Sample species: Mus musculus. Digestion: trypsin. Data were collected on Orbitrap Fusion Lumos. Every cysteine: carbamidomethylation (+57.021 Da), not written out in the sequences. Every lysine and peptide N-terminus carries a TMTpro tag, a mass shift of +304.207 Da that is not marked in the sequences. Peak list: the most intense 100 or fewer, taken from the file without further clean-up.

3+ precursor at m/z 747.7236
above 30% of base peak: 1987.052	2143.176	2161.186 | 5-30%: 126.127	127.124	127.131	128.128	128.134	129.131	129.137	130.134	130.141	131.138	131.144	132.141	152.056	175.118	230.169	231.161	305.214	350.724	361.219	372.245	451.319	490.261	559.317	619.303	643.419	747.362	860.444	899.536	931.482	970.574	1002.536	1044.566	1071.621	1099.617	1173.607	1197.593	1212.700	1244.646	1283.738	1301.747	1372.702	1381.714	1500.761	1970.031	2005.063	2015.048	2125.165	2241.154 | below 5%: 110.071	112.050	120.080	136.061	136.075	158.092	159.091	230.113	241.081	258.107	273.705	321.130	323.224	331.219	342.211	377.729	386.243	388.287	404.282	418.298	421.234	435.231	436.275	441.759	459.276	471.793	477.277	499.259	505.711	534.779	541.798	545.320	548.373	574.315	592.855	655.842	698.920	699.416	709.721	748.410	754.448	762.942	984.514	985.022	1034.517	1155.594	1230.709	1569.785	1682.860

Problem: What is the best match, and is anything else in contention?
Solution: RLS[+79.9663]GAQAELALQEESVR
Estimated confidence: 99%

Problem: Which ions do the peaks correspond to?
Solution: 175.12 y1, 361.22 y3, 490.26 y4, 619.30 y5, 860.44 y7, 931.48 y8, 1044.57 y9, 1173.61 y10, 1244.65 y11, 1372.70 y12, 1500.76 y14, 231.16 b1^2, 435.23 b5^2, 499.26 b6^2, 534.78 b7^2, 1197.59 b8, 655.84 b9^2, 1381.71 b10, 158.09 y1-NH3, 1155.59 y10-H2O, 1569.79 y15-H3PO4, 1682.86 y16-H3PO4, 643.42 b3-H3PO4, 350.72 b4-H3PO4^2, 386.24 b5-H3PO4^2, 899.54 b6-H3PO4, 970.57 b7-H3PO4, 1099.62 b8-H3PO4, 1212.70 b9-H3PO4, 1283.74 b10-H3PO4, 698.92 b11-H3PO4^2, 762.94 b12-H3PO4^2, 2241.15 prec, 305.21 intact tag, 126.13 reporter ion, 127.12 reporter ion, 127.13 reporter ion, 128.13 reporter ion, 128.13 reporter ion, 129.13 reporter ion, 129.14 reporter ion, 130.13 reporter ion, 130.14 reporter ion, 131.14 reporter ion, 131.14 reporter ion, 132.14 reporter ion, 699.42 b11-H3PO4^2 iso1

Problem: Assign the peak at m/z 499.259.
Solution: The ion at m/z 499.259 is b6^2, corresponding to the first 6 residues (RLSGAQ), charge 2+.